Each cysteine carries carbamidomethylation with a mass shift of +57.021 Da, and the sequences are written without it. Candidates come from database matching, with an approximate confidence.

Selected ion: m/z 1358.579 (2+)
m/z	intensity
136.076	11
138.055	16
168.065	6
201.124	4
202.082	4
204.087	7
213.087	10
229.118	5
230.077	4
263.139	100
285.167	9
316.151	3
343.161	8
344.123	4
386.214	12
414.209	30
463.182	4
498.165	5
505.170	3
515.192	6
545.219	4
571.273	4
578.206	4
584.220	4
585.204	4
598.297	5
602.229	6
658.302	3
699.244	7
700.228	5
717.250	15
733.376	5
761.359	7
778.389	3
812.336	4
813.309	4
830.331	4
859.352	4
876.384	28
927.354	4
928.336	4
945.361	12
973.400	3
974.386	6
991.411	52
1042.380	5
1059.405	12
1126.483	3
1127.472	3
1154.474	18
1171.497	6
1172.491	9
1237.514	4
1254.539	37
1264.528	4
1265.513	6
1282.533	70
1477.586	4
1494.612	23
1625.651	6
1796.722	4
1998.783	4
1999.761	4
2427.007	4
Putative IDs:
1. RQEPSYDDYQPDMGNSDLDNIPF (99%)
Mods: none
Molecular formula: C116H166N30O44S
Share of listed intensity explained: 74%
Protein match: Single-stranded DNA-binding protein (ssb, Q73M33)
Position in protein: 146-168
Species: Treponema denticola
Observed mass: 2715.143 Da
Interpreted peaks: {"y2": 263.139, "b2": 285.167, "b3": 414.209, "b5": 598.297, "b6": 761.359, "b7": 876.384, "b8": 991.411, "b9": 1154.474, "b10": 1282.533, "b12": 1494.612, "b13": 1625.651, "b15": 1796.722, "b17": 1998.783, "b7-NH3": 859.352, "b8-H2O": 973.400, "b8-NH3": 974.386, "b10-H2O": 1264.528, "b10-NH3": 1265.513, "b12-NH3": 1477.586, "a3": 386.214, "a9": 1126.483, "a10": 1254.539, "internal DL-CO": 201.124, "internal NS": 202.082, "internal PD": 213.087, "internal DL": 229.118, "internal DN": 230.077, "internal SDL": 316.151, "internal LDN": 343.161, "internal PSYD": 463.182, "internal PDMGN": 515.192, "internal PSYDD": 578.206, "imm Y": 136.076}

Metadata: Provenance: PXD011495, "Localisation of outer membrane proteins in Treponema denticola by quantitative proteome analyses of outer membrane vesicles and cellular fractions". Source species: Treponema denticola ATCC 35405. Protein digestion was performed with trypsin. MS used: Q Exactive.